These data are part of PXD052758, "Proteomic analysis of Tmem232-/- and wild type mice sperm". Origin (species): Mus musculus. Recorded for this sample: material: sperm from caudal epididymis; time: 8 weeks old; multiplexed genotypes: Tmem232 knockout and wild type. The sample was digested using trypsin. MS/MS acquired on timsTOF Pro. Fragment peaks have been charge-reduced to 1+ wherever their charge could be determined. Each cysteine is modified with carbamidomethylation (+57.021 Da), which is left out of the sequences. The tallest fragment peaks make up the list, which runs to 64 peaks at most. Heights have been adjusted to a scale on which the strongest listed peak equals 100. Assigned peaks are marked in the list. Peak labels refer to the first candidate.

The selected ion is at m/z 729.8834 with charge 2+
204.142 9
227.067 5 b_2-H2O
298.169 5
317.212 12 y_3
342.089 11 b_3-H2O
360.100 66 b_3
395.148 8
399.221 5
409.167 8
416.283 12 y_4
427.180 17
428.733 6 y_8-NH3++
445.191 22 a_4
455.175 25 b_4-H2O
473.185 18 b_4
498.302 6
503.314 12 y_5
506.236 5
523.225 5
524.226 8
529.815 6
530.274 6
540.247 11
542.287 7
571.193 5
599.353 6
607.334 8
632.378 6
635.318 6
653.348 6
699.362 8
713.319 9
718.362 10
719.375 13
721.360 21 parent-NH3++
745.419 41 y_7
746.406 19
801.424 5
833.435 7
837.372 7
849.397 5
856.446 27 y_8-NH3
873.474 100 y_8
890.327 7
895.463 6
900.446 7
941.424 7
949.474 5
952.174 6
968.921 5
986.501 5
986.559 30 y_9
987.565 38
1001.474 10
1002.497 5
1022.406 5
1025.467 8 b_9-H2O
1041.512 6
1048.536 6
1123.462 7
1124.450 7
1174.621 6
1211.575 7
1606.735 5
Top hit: EDDIIQNQSVLGK (probable, 90%)
Mods: none
Molecular formula: C61H103N17O24
Theoretical neutral mass: 1457.7362 Da
Precursor mass error: +11.0 ppm
From protein: CUB and zona pellucida-like domain-containing protein 1 (Cuzd1, P70412)
Location: 380-392
Precursor neutral mass: 1457.752 Da
Cleavage: one end was not made by the enzyme
Order not fixed by the main ion series: E1-D3, N7-Q8, L11-K13